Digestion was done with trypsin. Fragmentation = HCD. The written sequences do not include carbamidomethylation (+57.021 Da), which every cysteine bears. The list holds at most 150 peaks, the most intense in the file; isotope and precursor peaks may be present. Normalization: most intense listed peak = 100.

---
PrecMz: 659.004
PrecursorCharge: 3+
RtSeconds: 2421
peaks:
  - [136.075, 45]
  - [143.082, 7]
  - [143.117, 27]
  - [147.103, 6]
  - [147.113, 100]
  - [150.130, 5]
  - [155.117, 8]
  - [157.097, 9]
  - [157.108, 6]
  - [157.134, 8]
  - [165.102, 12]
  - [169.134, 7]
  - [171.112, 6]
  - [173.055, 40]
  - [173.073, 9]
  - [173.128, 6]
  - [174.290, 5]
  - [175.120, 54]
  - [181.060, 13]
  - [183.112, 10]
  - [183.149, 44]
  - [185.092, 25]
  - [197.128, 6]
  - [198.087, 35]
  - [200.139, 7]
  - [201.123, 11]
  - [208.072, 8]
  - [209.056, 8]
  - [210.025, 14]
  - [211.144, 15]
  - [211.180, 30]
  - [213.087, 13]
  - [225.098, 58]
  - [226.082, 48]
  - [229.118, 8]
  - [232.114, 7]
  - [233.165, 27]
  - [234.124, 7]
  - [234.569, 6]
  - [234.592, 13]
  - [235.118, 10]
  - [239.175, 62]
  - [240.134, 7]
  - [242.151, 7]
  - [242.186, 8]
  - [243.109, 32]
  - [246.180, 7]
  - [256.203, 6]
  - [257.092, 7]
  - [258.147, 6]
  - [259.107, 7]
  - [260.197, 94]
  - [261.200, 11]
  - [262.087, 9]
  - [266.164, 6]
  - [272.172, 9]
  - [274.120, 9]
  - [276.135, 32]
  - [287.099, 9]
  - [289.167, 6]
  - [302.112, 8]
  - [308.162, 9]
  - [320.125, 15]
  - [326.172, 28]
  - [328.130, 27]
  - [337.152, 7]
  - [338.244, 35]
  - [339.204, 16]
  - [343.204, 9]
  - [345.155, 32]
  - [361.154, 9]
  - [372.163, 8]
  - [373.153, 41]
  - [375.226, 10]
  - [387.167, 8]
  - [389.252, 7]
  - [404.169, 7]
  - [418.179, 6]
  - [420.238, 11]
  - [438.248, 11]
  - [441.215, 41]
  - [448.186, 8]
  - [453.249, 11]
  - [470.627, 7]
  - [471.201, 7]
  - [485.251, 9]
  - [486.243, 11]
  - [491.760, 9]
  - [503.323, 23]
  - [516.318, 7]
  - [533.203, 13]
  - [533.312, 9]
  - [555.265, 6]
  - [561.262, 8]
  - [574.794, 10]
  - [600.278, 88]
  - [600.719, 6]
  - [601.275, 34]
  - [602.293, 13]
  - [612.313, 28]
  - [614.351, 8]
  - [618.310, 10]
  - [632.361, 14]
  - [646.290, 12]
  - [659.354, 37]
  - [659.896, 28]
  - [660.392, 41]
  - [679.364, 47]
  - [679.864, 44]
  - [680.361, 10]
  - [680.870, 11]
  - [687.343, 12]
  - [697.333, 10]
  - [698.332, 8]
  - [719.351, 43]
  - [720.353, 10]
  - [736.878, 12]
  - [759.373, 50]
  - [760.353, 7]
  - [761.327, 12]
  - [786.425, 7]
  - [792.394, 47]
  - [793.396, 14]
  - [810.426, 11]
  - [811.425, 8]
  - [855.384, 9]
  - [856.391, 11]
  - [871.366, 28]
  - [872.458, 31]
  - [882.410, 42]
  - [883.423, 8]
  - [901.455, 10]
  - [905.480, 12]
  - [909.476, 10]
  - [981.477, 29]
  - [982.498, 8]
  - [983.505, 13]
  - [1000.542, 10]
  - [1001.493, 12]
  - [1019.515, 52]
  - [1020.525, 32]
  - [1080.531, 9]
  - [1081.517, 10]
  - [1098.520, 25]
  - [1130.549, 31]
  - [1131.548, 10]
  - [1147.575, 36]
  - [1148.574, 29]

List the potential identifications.
1) QNFIDPLQNLCEKDLK, 0.99

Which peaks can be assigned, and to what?
147.113 y1, 225.098 b2-H2O, 226.082 b2-NH3, 242.186 y2-H2O, 243.109 b2, 260.197 y2, 261.200 y2 isotope, 326.172 internal IDP, 339.204 internal PLQ, 372.163 b3-H2O, 373.153 b3-NH3, 375.226 y3, 418.179 internal CEK, 453.249 y7++, 485.251 b4-H2O, 486.243 b4-NH3, 503.323 y4, 533.203 internal CEKD, 600.278 b5-H2O, 614.351 y5-H2O, 632.361 y5, 679.364 y11++, 679.864 y11++ isotope, 680.361 y11++ 2nd isotope, 697.333 b6-H2O, 698.332 b6-H2O isotope, 736.878 y12++, 792.394 y6, 793.396 y6 isotope, 810.426 b7-H2O, 811.425 b7-H2O isotope, 905.480 y7, 1019.515 y8, 1020.525 y8 isotope, 1130.549 y9-NH3, 1131.548 y9-NH3 isotope, 1147.575 y9, 1148.574 y9 isotope

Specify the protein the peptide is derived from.
Endophilin-A2 (SH3GL1, Q99961), residues 137 to 152.

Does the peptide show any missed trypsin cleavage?
missed=1; after K13.

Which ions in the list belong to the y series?
y1, y2, y3, y4, y5, y6, y7, y8, y9, y11 and y12.

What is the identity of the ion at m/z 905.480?
m/z 905.480 represents y7, namely the last 7 residues (LCEKDLK), charge 1+.